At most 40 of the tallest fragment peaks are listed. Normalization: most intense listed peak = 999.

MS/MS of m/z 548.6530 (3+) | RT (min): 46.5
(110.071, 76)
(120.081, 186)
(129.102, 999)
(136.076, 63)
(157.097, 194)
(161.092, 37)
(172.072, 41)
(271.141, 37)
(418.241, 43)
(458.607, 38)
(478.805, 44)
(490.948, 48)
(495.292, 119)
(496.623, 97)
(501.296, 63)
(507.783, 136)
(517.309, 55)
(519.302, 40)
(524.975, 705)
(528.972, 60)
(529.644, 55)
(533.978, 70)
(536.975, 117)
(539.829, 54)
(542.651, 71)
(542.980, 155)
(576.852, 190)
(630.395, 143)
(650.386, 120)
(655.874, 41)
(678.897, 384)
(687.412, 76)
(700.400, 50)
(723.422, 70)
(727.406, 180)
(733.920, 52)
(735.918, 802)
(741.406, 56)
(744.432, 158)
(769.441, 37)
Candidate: GVNGFGRIGRLVTRAA [strong]
Modifications: none
Formula: C71H122N26O19
Calculated monoisotopic mass: 1642.9380 Da
Share of listed intensity explained: 70%
Cleavages seen: 8 of 15
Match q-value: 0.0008
Organism: Homo sapiens
Residues whose order the peaks leave open: G4-R7, I8-R10, T13-R14
Annotated peaks: y2 = 161.092, y4 = 418.241, y5 = 517.309, y6 = 630.395, y9++ = 478.805, y13++ = 687.412, y13+++ = 458.607, y14++ = 744.432, y14+++ = 496.623, y15+++ = 529.644, b2 = 157.097, b3 = 271.141, b10++ = 507.783, y11-NH3++ = 576.852, y12-NH3++ = 650.386, y13-NH3++ = 678.897, y14-NH3++ = 735.918, b13-NH3++ = 655.874, b14-NH3++ = 733.920, b15-NH3++ = 769.441, a2 = 129.102, precursor-H2O+++ = 542.651, precursor-NH3+++ = 542.980, int. NG = 172.072, imm F = 120.081

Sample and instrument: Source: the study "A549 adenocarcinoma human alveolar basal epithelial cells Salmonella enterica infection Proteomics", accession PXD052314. Species listed for the study: Escherichia coli and Homo sapiens. Experimental condition: strain: A549; material: cells. The peptides were analyzed without enzymatic digestion. The mass spectrometer used was Orbitrap Exploris 480, with HCD as the fragmentation method.